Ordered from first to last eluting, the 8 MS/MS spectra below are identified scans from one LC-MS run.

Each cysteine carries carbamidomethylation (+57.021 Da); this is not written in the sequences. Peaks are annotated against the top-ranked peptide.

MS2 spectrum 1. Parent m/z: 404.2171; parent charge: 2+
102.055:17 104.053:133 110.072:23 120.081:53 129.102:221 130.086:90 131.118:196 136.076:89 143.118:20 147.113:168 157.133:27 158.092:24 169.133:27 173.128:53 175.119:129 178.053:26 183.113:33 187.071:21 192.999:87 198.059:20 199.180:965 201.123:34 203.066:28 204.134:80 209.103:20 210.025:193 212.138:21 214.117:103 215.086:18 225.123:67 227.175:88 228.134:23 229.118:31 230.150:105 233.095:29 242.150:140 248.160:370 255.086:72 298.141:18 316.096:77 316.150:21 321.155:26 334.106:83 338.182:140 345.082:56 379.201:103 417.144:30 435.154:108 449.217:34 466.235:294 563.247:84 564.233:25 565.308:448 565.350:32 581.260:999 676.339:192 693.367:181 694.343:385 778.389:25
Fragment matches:
147.113: y1 +K
248.160: y2 +T
379.201: y3 +M
466.235: y4 +S
581.260: y5 +D
694.343: y6 +I
227.175: b2 +LI
129.102: y1-18
130.086: y1-17
230.150: y2-18
563.247: y5-18
564.233: y5-17
676.339: y6-18
199.180: a2
201.123: internal ID-28
203.066: internal DS
215.086: internal MT-18
229.118: internal ID
233.095: internal MT
298.141: internal IDS-18
316.096: internal DSM-18
316.150: internal IDS
334.106: internal DSM
435.154: internal DSMT
104.053: imm. M
Top hit: LIDSMTK, 99%
Monoisotopic mass: 806.4208 Da; Error: -1.4 ppm

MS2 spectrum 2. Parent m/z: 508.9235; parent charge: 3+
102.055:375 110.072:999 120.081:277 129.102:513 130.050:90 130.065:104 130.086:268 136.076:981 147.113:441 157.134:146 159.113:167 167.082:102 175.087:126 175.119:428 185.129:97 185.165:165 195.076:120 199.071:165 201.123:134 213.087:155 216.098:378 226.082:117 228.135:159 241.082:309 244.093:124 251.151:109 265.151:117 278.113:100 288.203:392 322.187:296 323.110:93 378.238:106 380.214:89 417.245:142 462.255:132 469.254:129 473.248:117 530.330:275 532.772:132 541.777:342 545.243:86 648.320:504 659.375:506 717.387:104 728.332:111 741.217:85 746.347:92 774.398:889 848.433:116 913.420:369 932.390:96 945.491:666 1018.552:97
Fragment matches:
147.113: y1 +K
462.255: y4 +ESV
648.320: y6 +GE
848.433: y8 +SL
945.491: y9 +P
473.248: y9^2
541.777: y10^2 +H
129.102: y1-18
130.086: y1-17
532.772: y10-18^2
241.082: b2-18
746.347: b7-18
102.055: a1
322.187: internal AIH
110.072: imm. H
Top hit: EEAIHPSLGEESVK, 90%
Monoisotopic mass: 1523.7468 Da; Error: +1.3 ppm; Protein: Nestin (Nes, Q6P5H2); Residues: 1374-1387

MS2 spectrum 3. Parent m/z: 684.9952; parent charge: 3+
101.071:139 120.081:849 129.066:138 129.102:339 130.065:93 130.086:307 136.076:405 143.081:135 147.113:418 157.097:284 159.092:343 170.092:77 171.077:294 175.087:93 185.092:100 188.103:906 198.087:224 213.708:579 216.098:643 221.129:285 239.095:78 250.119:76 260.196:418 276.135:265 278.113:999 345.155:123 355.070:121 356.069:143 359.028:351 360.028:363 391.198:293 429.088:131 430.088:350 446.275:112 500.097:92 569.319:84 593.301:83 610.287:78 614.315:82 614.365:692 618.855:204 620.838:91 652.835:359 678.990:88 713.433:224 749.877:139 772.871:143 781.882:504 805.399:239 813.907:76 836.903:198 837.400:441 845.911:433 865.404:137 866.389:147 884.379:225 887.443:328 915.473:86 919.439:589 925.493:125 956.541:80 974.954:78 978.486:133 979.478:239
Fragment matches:
147.113: y1 +K
260.196: y2 +L
446.275: y3 +W
614.365: y5 +PA
713.433: y6 +V
652.835: y12^2
781.882: y14^2 +EE
845.911: y15^2 +Q
919.439: y16^2 +F
216.098: b2 +NT
129.102: y1-18
130.086: y1-17
620.838: y12-64^2
749.877: y14-64^2
772.871: y14-18^2
813.907: y15-64^2
836.903: y15-18^2
837.400: y15-17^2
887.443: y16-64^2
198.087: b2-18
345.155: b3-18
188.103: a2
678.990: precursor-18^3
276.135: internal FQ
101.071: imm. Q
120.081: imm. F
159.092: imm. W
Top hit: NTFQEEGSGM[+15.9949]KDVPAWLK, 99%
Monoisotopic mass: 2051.9622 Da; Error: +0.7 ppm

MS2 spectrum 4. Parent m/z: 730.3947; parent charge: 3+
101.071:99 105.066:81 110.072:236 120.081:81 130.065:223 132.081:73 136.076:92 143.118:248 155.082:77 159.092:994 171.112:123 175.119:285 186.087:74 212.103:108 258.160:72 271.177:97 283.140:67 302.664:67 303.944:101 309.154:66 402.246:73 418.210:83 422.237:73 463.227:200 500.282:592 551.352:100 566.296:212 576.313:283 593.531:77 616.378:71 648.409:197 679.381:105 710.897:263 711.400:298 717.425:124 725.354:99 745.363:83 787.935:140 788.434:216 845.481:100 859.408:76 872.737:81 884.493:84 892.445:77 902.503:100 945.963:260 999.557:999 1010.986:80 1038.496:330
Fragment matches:
175.119: y1 +R
402.246: y3 +QV
616.378: y5 +TI
717.425: y6 +T
845.481: y7 +Q
902.503: y8 +G
999.557: y9 +P
500.282: y9^2
710.897: y13^2
787.935: y15^2 +PG
186.087: b3 +AGG
884.493: y8-18
101.071: a2
283.140: internal PGQ
309.154: internal PPN
422.237: internal PPNL
463.227: internal PGPPN
576.313: internal PGPPNL
711.400: y13^2+i
788.434: y15^2+i
Top hit: AGGLSGATPGPPNLPGQTTIQVR, 90%
Monoisotopic mass: 2188.1600 Da; Error: +1.0 ppm; Protein: RNA-binding protein MEX3D (Mex3d, Q3UE17); Residues: 237-259

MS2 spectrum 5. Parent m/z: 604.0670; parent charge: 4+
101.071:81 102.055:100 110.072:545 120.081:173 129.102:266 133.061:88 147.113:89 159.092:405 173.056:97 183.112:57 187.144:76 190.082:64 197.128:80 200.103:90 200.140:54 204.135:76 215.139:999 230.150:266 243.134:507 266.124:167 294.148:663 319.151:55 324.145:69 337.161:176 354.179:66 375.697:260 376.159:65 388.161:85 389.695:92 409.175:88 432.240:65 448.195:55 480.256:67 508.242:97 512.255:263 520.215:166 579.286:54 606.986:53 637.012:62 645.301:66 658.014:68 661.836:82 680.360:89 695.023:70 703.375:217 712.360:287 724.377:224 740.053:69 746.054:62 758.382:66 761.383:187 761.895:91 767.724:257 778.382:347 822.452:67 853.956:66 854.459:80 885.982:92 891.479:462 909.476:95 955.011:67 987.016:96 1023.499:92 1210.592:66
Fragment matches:
147.113: y1 +K
294.148: y2 +M[+15.9949]
409.175: y3 +D
508.242: y4 +V
645.301: y5 +H
758.382: y6 +L
1023.499: y8 +HQ
512.255: y8^2
661.836: y10^2 +LW
712.360: y11^2 +T
761.895: y12^2 +V
853.956: y14^2 +AL
658.014: y16^3 +HQ
724.377: y18^3 +AQ
243.134: b2 +LE
579.286: b5 +AQH
354.179: b6^2 +Q
778.382: b7 +A
389.695: b7^2
129.102: y1-18
230.150: y2-64
480.256: y8-64^2
680.360: y11-64^2
909.476: y15-17^2
215.139: a2
200.103: internal AQ
266.124: internal QH
324.145: internal WH
337.161: internal AQH
101.071: imm. Q
102.055: imm. E
110.072: imm. H
159.092: imm. W
854.459: y14^2+i
Top hit: LEAQHQALVTLWHQLHVDM[+15.9949]K, 99%
Monoisotopic mass: 2412.2372 Da; Error: +0.7 ppm; Protein: Plectin (Plec, Q9QXS1); Residues: 1017-1036

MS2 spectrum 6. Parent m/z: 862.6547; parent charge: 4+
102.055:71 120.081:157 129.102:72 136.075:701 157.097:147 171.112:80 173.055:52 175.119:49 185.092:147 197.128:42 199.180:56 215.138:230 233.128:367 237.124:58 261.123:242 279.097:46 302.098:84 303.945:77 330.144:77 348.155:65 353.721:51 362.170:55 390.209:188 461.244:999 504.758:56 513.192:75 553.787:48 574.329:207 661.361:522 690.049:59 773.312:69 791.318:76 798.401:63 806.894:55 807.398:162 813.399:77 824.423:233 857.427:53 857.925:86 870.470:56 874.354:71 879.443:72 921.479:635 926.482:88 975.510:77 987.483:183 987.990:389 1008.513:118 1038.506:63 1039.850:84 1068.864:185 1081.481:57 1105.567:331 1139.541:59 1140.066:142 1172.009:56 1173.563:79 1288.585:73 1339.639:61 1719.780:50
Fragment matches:
175.119: y1 +R
390.209: y3 +TN
461.244: y4 +A
574.329: y5 +I
661.361: y6 +S
824.423: y7 +Y
921.479: y8 +P
1008.513: y9 +S
504.758: y9^2
1105.567: y10 +P
173.055: b2 +DG
302.098: b3 +E
791.318: b8
1172.009: b22^2
807.398: y7-17
513.192: b6-64
773.312: b8-18
874.354: b9-18
1081.481: b21-18^2
157.097: internal PS-28
185.092: internal PS
197.128: internal TL-18
215.138: internal TL
233.128: internal YP-28
261.123: internal YP
279.097: internal YD
330.144: internal YPS-18
348.155: internal YPS
102.055: imm. E
120.081: imm. F
136.075: imm. Y
Top hit: DGEAGM[+15.9949]TLTYDPTTAALHNGFYPSPYSIATNR, 90%
Monoisotopic mass: 3446.5725 Da; Error: +5.0 ppm; Protein: RNA-binding motif, single-stranded-interacting protein 1 (Rbms1, Q91W59); Residues: 247-278

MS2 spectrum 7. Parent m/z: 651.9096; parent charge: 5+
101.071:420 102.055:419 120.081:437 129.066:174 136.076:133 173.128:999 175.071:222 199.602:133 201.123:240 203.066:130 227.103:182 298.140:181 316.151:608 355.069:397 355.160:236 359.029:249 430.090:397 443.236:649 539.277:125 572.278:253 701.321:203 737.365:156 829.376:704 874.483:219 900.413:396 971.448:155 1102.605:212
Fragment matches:
443.236: y5
572.278: y6 +E
701.321: y7 +E
829.376: y9 +GA
900.413: y10 +A
971.448: y11 +A
203.066: b2 +DS
316.151: b3 +L
298.140: b3-18
355.160: b4-18
175.071: a2
129.066: internal AG
173.128: internal SL-28
201.123: internal SL
227.103: internal PE
101.071: imm. Q
102.055: imm. E
120.081: imm. F
136.076: imm. Y
Top hit: DSLGDFIEHYAQLGPSSPEQLAAGAEEGGGPR, 90%
Monoisotopic mass: 3254.5116 Da; Error: +0.0 ppm; Protein: Transcriptional regulator protein Pur-beta (Purb, O35295); Residues: 97-128

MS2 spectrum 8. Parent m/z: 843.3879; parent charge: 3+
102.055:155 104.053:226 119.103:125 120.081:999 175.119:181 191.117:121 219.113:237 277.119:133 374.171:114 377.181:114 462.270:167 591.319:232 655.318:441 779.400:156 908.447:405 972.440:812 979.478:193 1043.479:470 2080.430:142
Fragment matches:
175.119: y1 +R
655.318: y5
972.440: y8 +EST
1043.479: y9 +A
219.113: b2 +FA
377.181: b4 +TG
591.319: b6 +IT
779.400: y7-64
908.447: y8-64
979.478: y9-64
191.117: a2
277.119: internal FE
374.171: internal PFE
102.055: imm. E
104.053: imm. M
120.081: imm. F
Top hit: FATGITPFEFENMAESTGM[+15.9949]YLR, 90%
Monoisotopic mass: 2527.1399 Da; Error: +0.8 ppm; Protein: Zinc finger CCHC domain-containing protein 8 (Zcchc8, Q9CYA6); Residues: 668-689

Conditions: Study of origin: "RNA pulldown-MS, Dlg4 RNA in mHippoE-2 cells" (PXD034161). The specimen is from Mus musculus. The study seeks RNA-binding proteins that prefer m6A-modified RNA, using a biotinylated RNA bait from a known m6A site in the Dlg4 (PSD-95) mRNA 3'-UTR. Lysates of a mouse hippocampal cell line were pulled down with m6A-RNA, unmodified A-RNA or no RNA, and the eluates were compared by proteomics. Sample details: strain: mHippoE-2; material: hippocampal cell line lysate; extract: RNA pulldown, streptavidin-agarose, biotin elution. Peptides were generated by digestion with trypsin. MS/MS acquired on Q Exactive HF.